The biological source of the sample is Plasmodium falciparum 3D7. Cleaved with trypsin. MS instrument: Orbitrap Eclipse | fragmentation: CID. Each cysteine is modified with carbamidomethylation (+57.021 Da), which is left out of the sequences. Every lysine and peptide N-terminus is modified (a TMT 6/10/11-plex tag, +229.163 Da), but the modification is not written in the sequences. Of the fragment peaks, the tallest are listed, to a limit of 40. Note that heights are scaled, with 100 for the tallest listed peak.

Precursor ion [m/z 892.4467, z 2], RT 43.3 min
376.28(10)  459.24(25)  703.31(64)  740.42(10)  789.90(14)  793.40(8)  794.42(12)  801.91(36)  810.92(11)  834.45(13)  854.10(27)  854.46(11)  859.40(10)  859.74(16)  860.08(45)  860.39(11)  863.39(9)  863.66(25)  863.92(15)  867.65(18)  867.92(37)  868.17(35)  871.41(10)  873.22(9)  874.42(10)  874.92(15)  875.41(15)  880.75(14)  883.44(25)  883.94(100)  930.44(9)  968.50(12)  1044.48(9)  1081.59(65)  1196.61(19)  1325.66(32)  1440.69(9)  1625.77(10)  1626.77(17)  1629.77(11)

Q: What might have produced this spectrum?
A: NDEDLNNNSKY
How sure: 99%

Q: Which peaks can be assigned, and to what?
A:
p-NH3(2+) 883.94
y7 1081.59
b4 703.31
b10(2+) 801.91
y9 1325.66
p-H2O(2+) 883.44
b2 459.24
y8 1196.61
y6 968.50
y5 854.46
y4 740.42
b6 930.44
b7 1044.48
y10 1440.69
b10-NH3(2+) 793.40

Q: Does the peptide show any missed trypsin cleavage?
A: 1 left uncut: after K10.

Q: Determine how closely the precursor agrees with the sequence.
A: The error is -0.1 ppm, given a calculated m/z of 892.4468.